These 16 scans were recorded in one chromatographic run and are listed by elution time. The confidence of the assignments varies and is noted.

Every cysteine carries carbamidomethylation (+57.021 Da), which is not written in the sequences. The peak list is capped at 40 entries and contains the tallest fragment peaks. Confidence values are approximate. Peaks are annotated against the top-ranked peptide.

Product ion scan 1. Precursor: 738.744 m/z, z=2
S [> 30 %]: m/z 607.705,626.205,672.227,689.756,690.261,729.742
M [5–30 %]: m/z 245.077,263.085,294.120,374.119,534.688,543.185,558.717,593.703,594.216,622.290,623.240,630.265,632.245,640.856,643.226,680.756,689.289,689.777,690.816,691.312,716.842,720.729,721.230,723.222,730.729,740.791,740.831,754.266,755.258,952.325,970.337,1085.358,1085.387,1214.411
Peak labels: y2 +ED = 263.09, y6 = 723.22, y9 +PHQ = 1085.39, b5 = 626.21, b6 +Q = 754.27, b8 +SE = 970.34, b9 +D = 1085.36, b9^2 = 543.19, b10 +E = 1214.41, b10^2 = 607.71, b11^2 +E = 672.23, y2-H2O = 245.08, y3-H2O = 374.12, y9-NH3^2 = 534.69, b3-H3PO4 = 294.12, b8-H2O = 952.33, b10-H3PO4^2 = 558.72, b11-H3PO4^2 = 623.24, p-H3PO4^2 = 689.76, p-H2O^2 = 729.74, p-H3PO4^2 isotope = 690.26
Plausible peptides:
1) HSS[Phospho]PHQSEDEED	70%
2) HS[Phospho]SPHQSEDEED	30%
The peaks do not settle the modification site.
From protein: Glycogen [starch] synthase, muscle (GYS1, P13807) | Position in protein: 651-662 | Precursor neutral mass: 1475.473 Da

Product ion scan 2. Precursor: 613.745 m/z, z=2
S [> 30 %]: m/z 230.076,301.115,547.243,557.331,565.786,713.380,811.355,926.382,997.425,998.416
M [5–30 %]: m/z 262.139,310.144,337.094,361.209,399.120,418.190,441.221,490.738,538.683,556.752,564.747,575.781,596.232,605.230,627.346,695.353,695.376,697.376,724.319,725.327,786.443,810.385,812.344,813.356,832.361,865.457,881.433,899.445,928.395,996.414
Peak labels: y2 +DK = 262.14, y3 +V = 361.21, y5 +PV = 557.33, y6 +S[Phospho] = 724.32, y7 +S = 811.36, y8 +D = 926.38, y9 +A = 997.43, b2 +DN = 230.08, b3 +A = 301.12, y7-H3PO4 = 713.38, y9-H3PO4 = 899.45, b4-NH3 = 399.12, p-NH3^2 = 605.23
Plausible peptides:
1) DNADSS[Phospho]PVVDK	98%
Formula: C46H76N13O24P | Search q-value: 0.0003 | From protein: Kinectin (KTN1, Q86UP2) | Position in protein: 238-248 | Precursor neutral mass: 1225.475 Da

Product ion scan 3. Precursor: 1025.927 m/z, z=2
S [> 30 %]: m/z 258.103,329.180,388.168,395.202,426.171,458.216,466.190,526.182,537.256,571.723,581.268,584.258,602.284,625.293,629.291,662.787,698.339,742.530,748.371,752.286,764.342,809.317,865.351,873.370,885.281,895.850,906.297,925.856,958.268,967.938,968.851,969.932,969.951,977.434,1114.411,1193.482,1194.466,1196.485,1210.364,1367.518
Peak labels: y8 = 906.30, y17^2 = 925.86, b3 +SIQ = 329.18, b4 +E = 458.22, b6-H2O = 625.29
Plausible peptides:
1) SIQEQGVTSNTSDSESS[Phospho]SK	10%
2) SIQEQGVTSNTSDSES[Phospho]SSK	10%
3) SIQEQGVTSNTSDSESSS[Phospho]K	5%
4) SIQEQGVTSNTSDS[Phospho]ESSSK	5%
The peaks do not settle the modification site.
Precursor neutral mass: 2049.839 Da

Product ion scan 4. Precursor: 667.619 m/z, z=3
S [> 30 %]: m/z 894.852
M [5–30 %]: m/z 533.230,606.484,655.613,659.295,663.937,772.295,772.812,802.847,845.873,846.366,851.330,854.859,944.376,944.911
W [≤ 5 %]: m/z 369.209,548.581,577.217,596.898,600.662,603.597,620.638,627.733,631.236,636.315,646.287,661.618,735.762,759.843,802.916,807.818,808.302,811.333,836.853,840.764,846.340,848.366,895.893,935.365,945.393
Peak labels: y13^2 = 772.30, y14^2 +A = 807.82, y15^2 +S = 851.33, y16^2 +S = 894.85, y16^3 = 596.90, y17^2 +V = 944.38, y16-H3PO4^2 = 845.87, y17-H2O^2 = 935.37, b4-H2O = 369.21, p-H2O^3 = 661.62
Plausible peptides:
1) IVSSAGQLDRDSDS[Phospho]EGER	50%
2) IVSSAGQLDRDS[Phospho]DSEGER	35%
The peaks do not settle the modification site.
From protein: Dedicator of cytokinesis protein 6 (DOCK6, Q96HP0) | Position in protein: 404-421 | Precursor neutral mass: 1999.835 Da

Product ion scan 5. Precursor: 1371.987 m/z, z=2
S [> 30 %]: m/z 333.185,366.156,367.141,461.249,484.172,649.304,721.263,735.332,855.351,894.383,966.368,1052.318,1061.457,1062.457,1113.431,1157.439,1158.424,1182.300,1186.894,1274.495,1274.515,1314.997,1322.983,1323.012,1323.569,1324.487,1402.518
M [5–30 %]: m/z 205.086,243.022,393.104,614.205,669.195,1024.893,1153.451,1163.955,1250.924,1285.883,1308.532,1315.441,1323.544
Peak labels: y3 +SAR = 333.19, y4 +Q = 461.25, y6 +GM = 649.30, y10 = 1157.44, y13 +TGS = 1402.52, y23^2 = 1250.92, b9-H3PO4 = 855.35, b11-H3PO4 = 1113.43
Plausible peptides:
1) LQEEGGGS[Phospho]DEEETGSPS[Phospho]EDGMQSAR as its M+1 isotope	45%
2) LQEEGGGSDEEETGS[Phospho]PS[Phospho]EDGMQSAR as its M+1 isotope	25%
3) LQEEGGGSDEEET[Phospho]GSPS[Phospho]EDGMQSAR as its M+1 isotope	10%
4) LQEEGGGS[Phospho]DEEETGS[Phospho]PSEDGMQSAR as its M+1 isotope	5%
The peaks do not settle the modification site.
From protein: Periodic tryptophan protein 1 homolog (PWP1, Q13610) | Position in protein: 43-67 | Precursor neutral mass: 2741.959 Da (M+1 peak)

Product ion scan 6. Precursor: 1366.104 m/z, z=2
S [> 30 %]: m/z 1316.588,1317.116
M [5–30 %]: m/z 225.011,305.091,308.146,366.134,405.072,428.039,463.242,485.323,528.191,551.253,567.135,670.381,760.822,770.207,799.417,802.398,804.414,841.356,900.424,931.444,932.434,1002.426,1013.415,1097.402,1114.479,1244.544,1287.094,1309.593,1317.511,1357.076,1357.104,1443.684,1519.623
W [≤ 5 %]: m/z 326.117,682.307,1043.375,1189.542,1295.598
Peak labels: y7 = 802.40, y8 +E = 931.44, y10 +EE = 1189.54, b6 = 670.38, b7 +E = 799.42, b17^2 = 1013.42, b13-H3PO4 = 1443.68, p-NH3^2 = 1357.10
Plausible peptides:
1) LLKEGEEPTVYS[Phospho]DEEEPKDESAR as its M+1 isotope	60%
2) LLKEGEEPT[Phospho]VYSDEEEPKDESAR as its M+1 isotope	25%
The peaks do not settle the modification site.
From protein: Membrane-associated progesterone receptor component 1 (PGRMC1, O00264) | Position in protein: 170-192 | Precursor neutral mass: 2730.193 Da (M+1 peak)

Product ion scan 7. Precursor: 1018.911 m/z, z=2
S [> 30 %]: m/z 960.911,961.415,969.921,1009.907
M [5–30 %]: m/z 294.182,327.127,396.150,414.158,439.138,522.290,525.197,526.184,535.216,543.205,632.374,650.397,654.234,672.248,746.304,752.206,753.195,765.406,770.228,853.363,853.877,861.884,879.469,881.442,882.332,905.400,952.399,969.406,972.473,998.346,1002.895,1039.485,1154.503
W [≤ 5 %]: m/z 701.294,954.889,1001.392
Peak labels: y2 +FK = 294.18, y4 +DL = 522.29, y5 +K = 650.40, y6 +D = 765.41, y7 +N = 879.47, y8 +C = 1039.49, y9 +D = 1154.50, b6 = 770.23, b8 +ID = 998.35, y5-H2O = 632.37, y14-H3PO4^2 = 861.88, y15-H3PO4^2 = 905.40, b3-H2O = 327.13, b4-H3PO4 = 414.16, b5-H3PO4 = 543.21, b6-H3PO4 = 672.25, b6-H2O = 752.21, b6-NH3 = 753.20, p-H3PO4^2 = 969.92, p-H2O^2 = 1009.91
Plausible peptides:
1) ESQS[Phospho]EEIDCNDKDLFK	80%
2) ES[Phospho]QSEEIDCNDKDLFK	20%
The peaks do not settle the modification site.
From protein: Kininogen-1 (KNG1, P01042) | Position in protein: 20-35 | Precursor neutral mass: 2035.807 Da

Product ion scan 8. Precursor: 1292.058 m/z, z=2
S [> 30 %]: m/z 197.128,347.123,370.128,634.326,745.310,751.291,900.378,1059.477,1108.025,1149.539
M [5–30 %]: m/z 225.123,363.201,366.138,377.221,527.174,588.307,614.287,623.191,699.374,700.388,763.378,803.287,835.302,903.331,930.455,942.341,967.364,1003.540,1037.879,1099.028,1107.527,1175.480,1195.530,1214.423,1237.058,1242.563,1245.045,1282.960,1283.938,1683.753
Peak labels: y6 = 751.29, y8 +TD = 967.36, y16 = 1683.75, y22^2 = 1107.53, b9 = 900.38, y23-NH3^2 = 1149.54, b7-H3PO4 = 634.33, int PPPA = 363.20
Plausible peptides:
1) S[Phospho]TTPPPAPAPAPAPVPSTDECEDAK	50%
2) STT[Phospho]PPPAPAPAPAPVPSTDECEDAK	10%
The peaks do not settle the modification site.
Precursor neutral mass: 2582.101 Da

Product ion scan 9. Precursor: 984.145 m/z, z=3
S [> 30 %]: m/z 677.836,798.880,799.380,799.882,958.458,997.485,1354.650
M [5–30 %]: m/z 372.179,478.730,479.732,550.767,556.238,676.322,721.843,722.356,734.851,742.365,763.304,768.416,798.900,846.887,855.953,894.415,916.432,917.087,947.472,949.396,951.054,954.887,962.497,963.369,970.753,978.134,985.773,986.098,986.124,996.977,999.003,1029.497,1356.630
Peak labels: y9 = 958.46, y9^2 = 479.73, y10 +A = 1029.50, y13 +PDL = 1354.65, y13^2 = 677.84, b14^2 = 734.85, b15^2 +Q = 798.88, b19^2 = 996.98, b17-H3PO4^2 = 855.95, p-H2O^3 = 978.13, b15^2 isotope = 799.38, b15^2 2nd isotope = 799.88, b19^2 isotope = 997.49
Plausible peptides:
1) VKPPPS[Phospho]PTTEGPSLQPDLAPEEAAGTQR	45%
2) VKPPPSPTTEGPS[Phospho]LQPDLAPEEAAGTQR	5%
The peaks do not settle the modification site.
Precursor neutral mass: 2949.413 Da

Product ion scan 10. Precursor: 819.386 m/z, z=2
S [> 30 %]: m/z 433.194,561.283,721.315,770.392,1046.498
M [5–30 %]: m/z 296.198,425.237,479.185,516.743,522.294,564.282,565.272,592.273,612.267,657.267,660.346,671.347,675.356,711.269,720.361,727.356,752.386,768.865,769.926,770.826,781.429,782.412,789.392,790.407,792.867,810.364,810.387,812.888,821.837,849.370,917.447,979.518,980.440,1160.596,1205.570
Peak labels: y4 = 433.19, y5 +K = 561.28, y6 +V = 660.35, y7 +E = 789.39, y8 +Q = 917.45, y9 +E = 1046.50, y13^2 = 768.87, b4 = 479.19, b5 +L = 592.27, b6 +E = 721.32, b7 +Q = 849.37, b10 +EVK = 1205.57, y12-H3PO4^2 = 671.35, b9-H3PO4 = 979.52, p-H3PO4^2 = 770.39, p-H2O^2 = 810.39
Plausible peptides:
1) TPS[Phospho]LLEQEVKPSTE	70%
2) T[Phospho]PSLLEQEVKPSTE	30%
The peaks do not settle the modification site.
From protein: Solute carrier family 2, facilitated glucose transporter member 4 (SLC2A4, P14672) | Position in protein: 486-499 | Precursor neutral mass: 1636.757 Da

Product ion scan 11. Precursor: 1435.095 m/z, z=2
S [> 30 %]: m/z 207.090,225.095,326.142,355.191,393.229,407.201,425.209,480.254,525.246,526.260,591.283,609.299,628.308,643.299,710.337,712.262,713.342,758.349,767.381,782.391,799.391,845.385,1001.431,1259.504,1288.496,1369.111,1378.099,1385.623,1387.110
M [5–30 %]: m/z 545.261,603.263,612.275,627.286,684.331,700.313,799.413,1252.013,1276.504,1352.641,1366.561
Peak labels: y6 = 758.35, y7 +S = 845.39, b2 +SH = 225.10, b3 +T = 326.14, b4 +V = 425.21, b5 +T = 526.26, b8 +TTA = 799.39, y9-H3PO4 = 1001.43, b2-H2O = 207.09, b4-H2O = 407.20, b6-H2O = 609.30, b7-H2O = 710.34, p-H3PO4^2 = 1385.62
Plausible peptides:
1) SHTVTTTASSFAENFSTSS[Phospho]SSFAYDR as its M+1 isotope	45%
2) SHTVTTTASSFAENFSTSSS[Phospho]SFAYDR as its M+1 isotope	20%
3) SHTVTTTASSFAENFSTS[Phospho]SSSFAYDR as its M+1 isotope	15%
The peaks do not settle the modification site.
Precursor neutral mass: 2868.175 Da (M+1 peak)

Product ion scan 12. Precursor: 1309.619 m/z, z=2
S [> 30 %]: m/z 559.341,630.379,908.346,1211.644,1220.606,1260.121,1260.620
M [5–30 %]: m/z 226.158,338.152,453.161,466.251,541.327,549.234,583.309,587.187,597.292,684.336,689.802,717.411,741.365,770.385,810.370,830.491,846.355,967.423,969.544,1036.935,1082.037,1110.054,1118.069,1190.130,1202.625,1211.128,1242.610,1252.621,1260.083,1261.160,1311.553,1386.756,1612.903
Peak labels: y5 = 559.34, y6 +A = 630.38, y7 +S = 717.41, y8 +L = 830.49, y13 = 1386.76, y5-H2O = 541.33, y21-NH3^2 = 1082.04, b7-H3PO4 = 597.29, b10-H3PO4 = 908.35, p-H3PO4^2 = 1260.12, p-H3PO4^2 isotope = 1260.62
Plausible peptides:
1) T[Phospho]GQAGSLSGS[Phospho]PKPFSPQLSAPITTK as its M+1 isotope	60%
2) TGQAGSLS[Phospho]GS[Phospho]PKPFSPQLSAPITTK as its M+1 isotope	10%
3) TGQAGS[Phospho]LSGS[Phospho]PKPFSPQLSAPITTK as its M+1 isotope	10%
The peaks do not settle the modification site.
From protein: MYND-type zinc finger-containing chromatin reader ZMYND8 (ZMYND8, Q9ULU4) | Position in protein: 481-505 | Precursor neutral mass: 2617.223 Da (M+1 peak)

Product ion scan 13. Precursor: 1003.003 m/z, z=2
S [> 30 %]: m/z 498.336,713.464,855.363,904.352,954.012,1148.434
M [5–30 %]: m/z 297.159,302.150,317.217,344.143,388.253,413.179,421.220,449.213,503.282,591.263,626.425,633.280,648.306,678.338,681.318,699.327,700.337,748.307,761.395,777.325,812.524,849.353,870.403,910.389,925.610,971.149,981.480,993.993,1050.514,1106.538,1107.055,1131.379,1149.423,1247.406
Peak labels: y3 +AVK = 317.22, y4 +A = 388.25, y5 +N[Deamidated] = 503.28, b5 = 591.26, b7 +AD = 777.33, p-H3PO4^2 = 954.01, p-H2O^2 = 993.99
Plausible peptides:
1) RAS[Phospho]PVADIQEEILN[Deamidated]AAVK	55%
2) RAS[Phospho]PVADIQ[Deamidated]EEILNAAVK	5%
Precursor neutral mass: 2003.991 Da

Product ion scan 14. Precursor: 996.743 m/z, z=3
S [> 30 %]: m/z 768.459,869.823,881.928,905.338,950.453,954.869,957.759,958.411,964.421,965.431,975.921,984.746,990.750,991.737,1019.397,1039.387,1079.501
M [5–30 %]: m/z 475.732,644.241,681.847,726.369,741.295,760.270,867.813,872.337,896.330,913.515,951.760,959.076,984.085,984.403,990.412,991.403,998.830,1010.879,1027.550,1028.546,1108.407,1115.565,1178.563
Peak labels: y8 = 950.45, y8^2 = 475.73, y9 +E = 1079.50, y10 +V = 1178.56, y17^2 = 958.41, b7 = 872.34, b15^2 = 869.82, b16^2 +A = 905.34, b17^2 +V = 954.87, b18^2 +E = 1019.40, b16-H2O^2 = 896.33, b18-NH3^2 = 1010.88, p-H2O^3 = 990.41, p-NH3^3 = 990.75
Plausible peptides:
1) EHNSM[Oxidation]WASLSS[Phospho]PDAEAVEPDFSSIER as its M+1 isotope	30%
2) EHNSM[Oxidation]WAS[Phospho]LSSPDAEAVEPDFSSIER as its M+1 isotope	15%
3) EHNSM[Oxidation]WASLS[Phospho]SPDAEAVEPDFSSIER as its M+1 isotope	10%
The peaks do not settle the modification site.
Precursor neutral mass: 2987.207 Da (M+1 peak)

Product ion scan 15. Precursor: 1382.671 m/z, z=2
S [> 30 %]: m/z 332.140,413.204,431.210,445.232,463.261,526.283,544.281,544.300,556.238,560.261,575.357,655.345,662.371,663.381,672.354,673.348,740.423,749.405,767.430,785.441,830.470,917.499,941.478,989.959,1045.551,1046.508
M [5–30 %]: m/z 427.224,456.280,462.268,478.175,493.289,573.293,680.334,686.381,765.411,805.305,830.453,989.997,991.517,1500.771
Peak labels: y4 = 462.27, y5 +L = 575.36, y6 +S = 662.37, y8 +PA = 830.47, y9 +S = 917.50, y10 +Q = 1045.55, y18^2 = 989.96, y19^2 +L = 1046.51, b4 = 431.21, b5 +I = 544.30, b6 +Q = 672.35, b7 +L = 785.44, b4-H2O = 413.20, b5-H2O = 526.28, b7-H2O = 767.43, int TTEI = 445.23, y6 isotope = 663.38
Plausible peptides:
1) VTTEIQLPSQS[Phospho]PVEEQSPASLSSLR as its M+1 isotope	75%
2) VTTEIQLPS[Phospho]QSPVEEQSPASLSSLR as its M+1 isotope	15%
The peaks do not settle the modification site.
From protein: LIM domain only protein 7 (LMO7, Q8WWI1) | Position in protein: 857-881 | Precursor neutral mass: 2763.327 Da (M+1 peak)

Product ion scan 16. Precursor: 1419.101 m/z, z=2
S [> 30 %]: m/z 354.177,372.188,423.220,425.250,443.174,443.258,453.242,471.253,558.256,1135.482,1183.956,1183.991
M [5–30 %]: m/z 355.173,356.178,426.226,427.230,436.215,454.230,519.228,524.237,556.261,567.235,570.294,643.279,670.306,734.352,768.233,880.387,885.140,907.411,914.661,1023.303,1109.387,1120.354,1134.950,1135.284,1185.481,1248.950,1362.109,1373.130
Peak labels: y3 +FEK = 423.22, y4 +F = 570.29, y18^2 = 1134.95, b4 = 372.19, b5 +V = 471.25, b4-H2O = 354.18, b5-H2O = 453.24, b5-NH3 = 454.23, a5 = 443.26, int PESE = 443.17, int PESEI = 556.26
Plausible peptides:
1) GNTVVPESEISNSYEDQSS[Phospho]YFFEK as its M+1 isotope	20%
2) GNTVVPESEISNSY[Phospho]EDQSSYFFEK as its M+1 isotope	15%
3) GNTVVPESEISNSYEDQS[Phospho]SYFFEK as its M+1 isotope	10%
The peaks do not settle the modification site.
Precursor neutral mass: 2836.187 Da (M+1 peak)

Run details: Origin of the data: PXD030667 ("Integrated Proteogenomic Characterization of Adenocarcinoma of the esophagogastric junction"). Source organism: Homo sapiens. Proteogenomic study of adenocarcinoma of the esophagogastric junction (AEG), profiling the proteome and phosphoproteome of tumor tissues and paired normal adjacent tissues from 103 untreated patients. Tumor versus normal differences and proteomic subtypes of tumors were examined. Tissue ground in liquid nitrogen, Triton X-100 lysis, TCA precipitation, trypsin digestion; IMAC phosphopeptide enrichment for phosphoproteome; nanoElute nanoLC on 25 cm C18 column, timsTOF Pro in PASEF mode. The peptides result from digestion with trypsin.